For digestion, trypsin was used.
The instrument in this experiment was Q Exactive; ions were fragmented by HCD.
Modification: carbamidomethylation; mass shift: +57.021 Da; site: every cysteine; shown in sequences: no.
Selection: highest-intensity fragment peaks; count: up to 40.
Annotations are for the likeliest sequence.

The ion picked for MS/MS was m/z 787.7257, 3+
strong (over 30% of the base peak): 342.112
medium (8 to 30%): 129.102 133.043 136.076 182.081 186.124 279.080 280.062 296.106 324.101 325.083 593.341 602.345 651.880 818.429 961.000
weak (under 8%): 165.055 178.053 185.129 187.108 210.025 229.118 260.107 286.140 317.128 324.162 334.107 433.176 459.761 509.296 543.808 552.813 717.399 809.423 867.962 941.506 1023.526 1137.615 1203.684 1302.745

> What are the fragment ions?
immonium C(cam) 133.043; immonium Y 136.076; y1 182.081; b2 185.129; int GK 186.124; int VS 187.108; int VE 229.118; int VC 260.107; int VEG 286.140; int GVC 317.128; y2-H2O 324.101; int MSD 334.107; y2 342.112; int VMSD 433.176; b9 2+ 459.761; b10 2+ 509.296; b11-H2O 2+ 543.808; b11 2+ 552.813; b12-H2O 2+ 593.341; b12 2+ 602.345; b13 2+ 651.880; b14 2+ 717.399; b16-H2O 2+ 809.423; b16 2+ 818.429; b17 2+ 867.962; b19 2+ 961.000; b12 1203.684; b13 1302.745

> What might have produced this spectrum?
LAGKPTHVNVSVVMSDVEGVCY
Confidence: 99%

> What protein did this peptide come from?
IgA constant region (A0A291NGR8), residues 364 to 385 (shared; other genes: 21).

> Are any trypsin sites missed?
None.

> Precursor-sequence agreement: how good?
m/z calculated: 787.7241. Resulting error: +2.0 ppm.

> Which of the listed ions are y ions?
y1 and y2.